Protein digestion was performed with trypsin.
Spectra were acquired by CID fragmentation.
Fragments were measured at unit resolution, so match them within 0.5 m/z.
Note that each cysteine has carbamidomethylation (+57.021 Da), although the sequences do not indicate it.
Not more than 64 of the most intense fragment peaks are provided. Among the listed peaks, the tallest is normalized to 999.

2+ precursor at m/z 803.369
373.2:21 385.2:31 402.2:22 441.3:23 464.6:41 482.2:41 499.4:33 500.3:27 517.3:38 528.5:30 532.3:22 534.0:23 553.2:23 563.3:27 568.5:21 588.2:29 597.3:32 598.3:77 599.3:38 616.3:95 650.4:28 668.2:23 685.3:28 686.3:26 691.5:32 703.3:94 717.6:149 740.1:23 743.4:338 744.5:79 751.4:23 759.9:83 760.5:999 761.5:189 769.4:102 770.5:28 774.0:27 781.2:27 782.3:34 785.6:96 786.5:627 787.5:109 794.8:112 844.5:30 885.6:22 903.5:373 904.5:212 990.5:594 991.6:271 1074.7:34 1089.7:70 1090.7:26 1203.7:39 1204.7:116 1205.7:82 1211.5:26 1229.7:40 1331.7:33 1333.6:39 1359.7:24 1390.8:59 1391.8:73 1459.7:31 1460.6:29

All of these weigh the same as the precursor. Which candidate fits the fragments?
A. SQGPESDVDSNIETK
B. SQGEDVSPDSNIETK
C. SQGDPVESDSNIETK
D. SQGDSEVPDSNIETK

Chosen: B (SQGEDVSPDSNIETK).

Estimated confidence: firm, 99%
Peak identities:
b4-17 385.2
b4 402.2
b5-18 499.4
b5 517.3
a6 588.2
b6-18 598.3
b6 616.3
b7-18 685.3
y6 691.5
b7 703.3
y14^2+ 759.9
b8-18 782.3
y8-18 885.6
y8 903.5
y8 isotope 904.5
y9 990.5
y9 isotope 991.6
y10 1089.7
y10 isotope 1090.7
y11 1204.7
y11 isotope 1205.7
b12-18 1211.5
b12 1229.7
y12 1333.6
y13 1390.8
b14 1459.7
b14 isotope 1460.6